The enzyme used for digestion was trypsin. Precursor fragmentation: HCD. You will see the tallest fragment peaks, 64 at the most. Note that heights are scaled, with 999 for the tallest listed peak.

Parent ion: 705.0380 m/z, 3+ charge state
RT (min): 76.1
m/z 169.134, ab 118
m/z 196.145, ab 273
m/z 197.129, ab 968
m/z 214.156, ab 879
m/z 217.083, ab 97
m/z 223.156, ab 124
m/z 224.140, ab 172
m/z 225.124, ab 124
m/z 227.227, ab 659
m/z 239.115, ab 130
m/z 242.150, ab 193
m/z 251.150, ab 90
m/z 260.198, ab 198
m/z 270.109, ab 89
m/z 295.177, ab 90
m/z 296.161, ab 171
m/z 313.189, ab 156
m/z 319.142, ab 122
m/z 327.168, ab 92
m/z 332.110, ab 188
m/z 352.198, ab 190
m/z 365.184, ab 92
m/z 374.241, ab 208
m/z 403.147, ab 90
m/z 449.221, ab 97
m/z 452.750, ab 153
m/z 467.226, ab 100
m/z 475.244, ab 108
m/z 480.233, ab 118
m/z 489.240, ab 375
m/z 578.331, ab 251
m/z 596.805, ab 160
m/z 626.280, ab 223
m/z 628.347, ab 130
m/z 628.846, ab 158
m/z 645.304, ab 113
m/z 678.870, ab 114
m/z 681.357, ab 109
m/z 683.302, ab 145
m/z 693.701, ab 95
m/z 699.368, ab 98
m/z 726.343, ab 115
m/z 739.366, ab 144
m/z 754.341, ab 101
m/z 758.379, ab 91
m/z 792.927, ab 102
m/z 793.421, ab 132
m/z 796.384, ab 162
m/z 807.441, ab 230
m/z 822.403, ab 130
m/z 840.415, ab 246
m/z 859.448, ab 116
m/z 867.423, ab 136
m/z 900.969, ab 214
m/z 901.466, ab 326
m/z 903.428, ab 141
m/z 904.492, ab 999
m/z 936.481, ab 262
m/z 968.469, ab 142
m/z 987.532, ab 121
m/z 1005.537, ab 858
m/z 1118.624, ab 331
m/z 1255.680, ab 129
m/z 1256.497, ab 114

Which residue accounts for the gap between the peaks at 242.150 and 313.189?
The gap is 71.039, which matches alanine (A), residue mass 71.037.

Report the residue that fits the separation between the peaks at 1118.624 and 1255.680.
The two peaks differ by 137.056; this matches histidine (H), residue mass 137.059.

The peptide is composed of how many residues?
19 amino acid residues.

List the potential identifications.
QLASEDITHITPTQGFNIK
Assignment confidence: high

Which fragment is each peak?
y2 (260.198) | y3 (374.241) | y5 (578.331) | y7 (807.441) | y8 (904.492) | y8^2 (452.750) | y9 (1005.537) | y10 (1118.624) | y11 (1255.680) | y11^2 (628.347) | y12^2 (678.870) | y14^2 (792.927) | y16^2 (900.969) | y17^2 (936.481) | b2 (242.150) | b3 (313.189) | y9-H2O (987.532) | b2-H2O (224.140) | b2-NH3 (225.124) | b3-H2O (295.177) | b3-NH3 (296.161) | b6-H2O (626.280) | b7-H2O (739.366) | b8-H2O (840.415) | b9-H2O^2 (489.240) | a2 (214.156) | precursor-NH3^3 (699.368) | int. SE (217.083) | int. HI-CO (223.156) | int. TH (239.115) | int. HI (251.150) | int. GFN (319.142) | int. PTQ (327.168) | int. SED (332.110) | int. ITH (352.198) | int. ASED (403.147) | int. DITH (467.226) | int. PTQGFN (645.304) | y11^2 13C (628.846) | y16^2 13C (901.466)

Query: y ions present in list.
y2, y3, y5, y7, y8, y9, y10, y11, y12, y14, y16 and y17.

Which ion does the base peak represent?
Peak at m/z 904.492, assigned y8: the last 8 residues (PTQGFNIK), charge 1+.